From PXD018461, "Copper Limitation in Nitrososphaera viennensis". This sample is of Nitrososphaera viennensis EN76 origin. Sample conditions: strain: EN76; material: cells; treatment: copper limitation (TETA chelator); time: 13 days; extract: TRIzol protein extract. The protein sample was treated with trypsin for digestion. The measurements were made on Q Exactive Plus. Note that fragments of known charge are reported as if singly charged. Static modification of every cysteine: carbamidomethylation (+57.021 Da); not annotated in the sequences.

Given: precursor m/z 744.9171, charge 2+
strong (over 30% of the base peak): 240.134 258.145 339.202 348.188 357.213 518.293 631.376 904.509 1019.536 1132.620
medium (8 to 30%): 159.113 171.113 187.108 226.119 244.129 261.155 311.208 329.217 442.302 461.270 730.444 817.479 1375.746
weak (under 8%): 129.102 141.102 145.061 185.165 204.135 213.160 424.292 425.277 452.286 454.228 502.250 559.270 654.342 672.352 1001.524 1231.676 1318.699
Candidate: IGSVLDSSVIGISGGK, 99%
Modifications: none
Theoretical neutral mass: 1487.8195 Da
Mass error: +0.1 ppm
Matched intensity: 86%
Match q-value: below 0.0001
Stretches of unproven order: G15-K16
Fragment ions: 129.102 y1-H2O; 145.061 GS internal; 171.113 b2; 185.165 VL-CO internal; 187.108 y2-NH3; 204.135 y2; 213.160 VL internal; 240.134 b3-H2O; 244.129 y3-NH3; 258.145 b3; 261.155 y3; 329.217 a4; 339.202 b4-H2O; 348.188 y4; 357.213 b4; 452.286 b5-H2O; 461.270 y5; 518.293 y6; 631.376 y7; 654.342 b7-H2O; 672.352 b7; 730.444 y8; 817.479 y9; 904.509 y10; 1001.524 y11-H2O; 1019.536 y11; 1132.620 y12; 1375.746 y15